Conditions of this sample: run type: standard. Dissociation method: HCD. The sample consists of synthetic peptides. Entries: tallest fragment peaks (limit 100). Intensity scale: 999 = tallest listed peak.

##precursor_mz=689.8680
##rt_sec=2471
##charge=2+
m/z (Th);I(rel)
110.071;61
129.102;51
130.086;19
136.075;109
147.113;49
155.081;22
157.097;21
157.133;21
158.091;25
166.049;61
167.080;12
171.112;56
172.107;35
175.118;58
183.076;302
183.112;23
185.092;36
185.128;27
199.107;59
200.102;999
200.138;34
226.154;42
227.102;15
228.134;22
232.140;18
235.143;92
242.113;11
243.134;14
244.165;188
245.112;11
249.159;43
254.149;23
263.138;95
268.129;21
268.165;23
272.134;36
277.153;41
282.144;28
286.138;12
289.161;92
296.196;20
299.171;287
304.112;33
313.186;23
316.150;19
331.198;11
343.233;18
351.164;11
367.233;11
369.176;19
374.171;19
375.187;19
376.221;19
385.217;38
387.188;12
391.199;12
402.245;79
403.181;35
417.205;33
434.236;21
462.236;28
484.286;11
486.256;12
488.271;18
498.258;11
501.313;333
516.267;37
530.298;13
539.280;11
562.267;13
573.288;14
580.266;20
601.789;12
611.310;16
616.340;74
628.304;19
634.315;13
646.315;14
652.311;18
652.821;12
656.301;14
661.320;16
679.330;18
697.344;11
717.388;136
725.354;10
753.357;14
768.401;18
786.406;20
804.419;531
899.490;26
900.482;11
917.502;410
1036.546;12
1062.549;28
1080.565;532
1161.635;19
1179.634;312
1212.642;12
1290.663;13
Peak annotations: [(175.12, "y1"), (232.14, "y2"), (289.16, "y3"), (402.25, "y4"), (501.31, "y5"), (616.34, "y6"), (717.39, "y7"), (804.42, "y8"), (917.50, "y9"), (1080.57, "y10"), (1179.63, "y11"), (200.10, "b2"), (299.17, "b3"), (462.24, "b4"), (158.09, "y1-NH3"), (272.13, "y3-NH3"), (385.22, "y4-NH3"), (484.29, "y5-NH3"), (786.41, "y8-H2O"), (899.49, "y9-H2O"), (900.48, "y9-NH3"), (1062.55, "y10-H2O"), (1290.66, "y12-NH3"), (183.08, "b2-NH3"), (282.14, "b3-NH3"), (172.11, "a2"), (434.24, "a4"), (171.11, "internal LG"), (200.14, "internal QV-CO"), (228.13, "internal QV"), (235.14, "internal VY-CO"), (249.16, "internal YL-CO"), (263.14, "internal VY"), (277.15, "internal YL"), (304.11, "internal STD"), (316.15, "internal TDV"), (376.22, "internal VYL"), (391.20, "internal QVY"), (403.18, "internal STDV"), (136.08, "immonium Y")]
Sequences that fit:
#1 AQVYLSTDVLGGR, 99%
Order not fixed by the main ion series: A1-Q2